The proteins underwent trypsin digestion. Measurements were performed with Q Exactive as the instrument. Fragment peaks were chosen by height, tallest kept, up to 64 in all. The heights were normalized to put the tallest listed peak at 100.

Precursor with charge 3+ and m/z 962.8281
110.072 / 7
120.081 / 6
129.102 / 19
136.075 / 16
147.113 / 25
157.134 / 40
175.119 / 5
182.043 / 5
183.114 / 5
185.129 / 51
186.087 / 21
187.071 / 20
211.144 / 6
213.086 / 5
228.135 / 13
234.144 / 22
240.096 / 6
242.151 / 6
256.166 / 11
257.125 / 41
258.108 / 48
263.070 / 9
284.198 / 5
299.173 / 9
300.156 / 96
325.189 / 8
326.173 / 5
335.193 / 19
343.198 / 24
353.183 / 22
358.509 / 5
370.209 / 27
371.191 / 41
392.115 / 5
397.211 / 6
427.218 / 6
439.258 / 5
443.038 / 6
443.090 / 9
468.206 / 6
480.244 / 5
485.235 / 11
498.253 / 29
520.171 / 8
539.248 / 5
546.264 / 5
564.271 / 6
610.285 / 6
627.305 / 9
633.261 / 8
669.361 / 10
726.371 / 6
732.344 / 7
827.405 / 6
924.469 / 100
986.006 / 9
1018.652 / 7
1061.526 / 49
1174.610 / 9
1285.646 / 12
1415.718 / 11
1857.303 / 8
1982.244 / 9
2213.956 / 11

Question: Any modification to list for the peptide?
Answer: Yes; oxidation on M12.

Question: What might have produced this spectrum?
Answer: IADALNAALVDM[+15.9949]EQIQIHPTVEYTSK
Conf.: 99%
Other contenders: none

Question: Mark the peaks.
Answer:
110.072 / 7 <Imm-H>
120.081 / 6 <unassigned>
129.102 / 19 <y1-H2O>
136.075 / 16 <Imm-Y>
147.113 / 25 <y1>
157.134 / 40 <a2>
175.119 / 5 <unassigned>
182.043 / 5 <unassigned>
183.114 / 5 <unassigned>
185.129 / 51 <b2>
186.087 / 21 <int NA>
187.071 / 20 <int AD>
211.144 / 6 <unassigned>
213.086 / 5 <unassigned>
228.135 / 13 <int LN>
234.144 / 22 <y2>
240.096 / 6 <int EQ-H2O>
242.151 / 6 <int QI>
256.166 / 11 <int AAL>
257.125 / 41 <int NAA>
258.108 / 48 <int EQ>
263.070 / 9 <int DM[+15.9949]>
284.198 / 5 <int ALV>
299.173 / 9 <int ALN>
300.156 / 96 <b3>
325.189 / 8 <unassigned>
326.173 / 5 <unassigned>
335.193 / 19 <y3>
343.198 / 24 <a4>
353.183 / 22 <b4-H2O>
358.509 / 5 <unassigned>
370.209 / 27 <int QIQ>
371.191 / 41 <b4>
392.115 / 5 <int DM[+15.9949]E>
397.211 / 6 <unassigned>
427.218 / 6 <int PTVE>
439.258 / 5 <unassigned>
443.038 / 6 <unassigned>
443.090 / 9 <unassigned>
468.206 / 6 <unassigned>
480.244 / 5 <y4-H2O>
485.235 / 11 <unassigned>
498.253 / 29 <y4>
520.171 / 8 <int DM[+15.9949]EQ>
539.248 / 5 <unassigned>
546.264 / 5 <unassigned>
564.271 / 6 <unassigned>
610.285 / 6 <unassigned>
627.305 / 9 <y5>
633.261 / 8 <unassigned>
669.361 / 10 <b7>
726.371 / 6 <y6>
732.344 / 7 <unassigned>
827.405 / 6 <y7>
924.469 / 100 <y8>
986.006 / 9 <unassigned>
1018.652 / 7 <unassigned>
1061.526 / 49 <y9>
1174.610 / 9 <y10>
1285.646 / 12 <y11-NH3>
1415.718 / 11 <unassigned>
1857.303 / 8 <unassigned>
1982.244 / 9 <unassigned>
2213.956 / 11 <unassigned>